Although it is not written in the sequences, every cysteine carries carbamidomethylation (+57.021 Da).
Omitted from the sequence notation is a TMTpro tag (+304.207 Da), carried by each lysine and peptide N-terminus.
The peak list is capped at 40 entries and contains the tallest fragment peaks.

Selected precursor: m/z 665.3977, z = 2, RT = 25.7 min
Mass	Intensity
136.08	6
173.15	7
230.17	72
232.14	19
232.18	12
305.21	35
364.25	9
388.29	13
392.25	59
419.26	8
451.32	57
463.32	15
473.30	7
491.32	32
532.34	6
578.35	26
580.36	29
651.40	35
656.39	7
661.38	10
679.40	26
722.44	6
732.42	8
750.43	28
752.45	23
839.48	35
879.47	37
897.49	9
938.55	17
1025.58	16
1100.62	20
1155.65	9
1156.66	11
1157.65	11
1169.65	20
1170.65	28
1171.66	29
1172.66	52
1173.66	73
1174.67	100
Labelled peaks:
m/z 451.32: y_1+
m/z 580.36: y_2+
m/z 651.40: y_3+
m/z 752.45: y_4+
m/z 839.48: y_5+
m/z 938.55: y_6+
m/z 392.25: b_1+
m/z 491.32: b_2+
m/z 578.35: b_3+
m/z 679.40: b_4+
m/z 750.43: b_5+
m/z 879.47: b_6+
m/z 473.30: b_2-H2O+
m/z 661.38: b_4-H2O+
m/z 732.42: b_5-H2O+
m/z 364.25: a_1+
m/z 463.32: a_2+
m/z 722.44: a_5+
m/z 656.39: precursor-H2O++
m/z 305.21: intact tag
Best candidate: SVSTAEK 0.99
Mods: only the fixed ones; Formula: C45[13C]14H102N10[15N]4O19; Share of listed intensity explained: 49%; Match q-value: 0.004; Measured neutral mass: 1328.781 Da; Specificity: one end was not made by the enzyme

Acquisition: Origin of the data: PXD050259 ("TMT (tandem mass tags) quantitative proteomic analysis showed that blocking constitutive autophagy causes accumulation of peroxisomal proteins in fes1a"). Source species: Arabidopsis thaliana. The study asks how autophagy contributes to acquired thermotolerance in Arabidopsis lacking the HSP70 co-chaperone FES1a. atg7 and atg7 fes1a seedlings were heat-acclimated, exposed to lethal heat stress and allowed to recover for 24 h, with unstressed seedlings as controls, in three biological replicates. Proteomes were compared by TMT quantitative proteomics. Conditions of this sample: material: seedlings; medium: MS solid medium. The peptides result from digestion with trypsin. Instrument and fragmentation method: Q Exactive HF, HCD.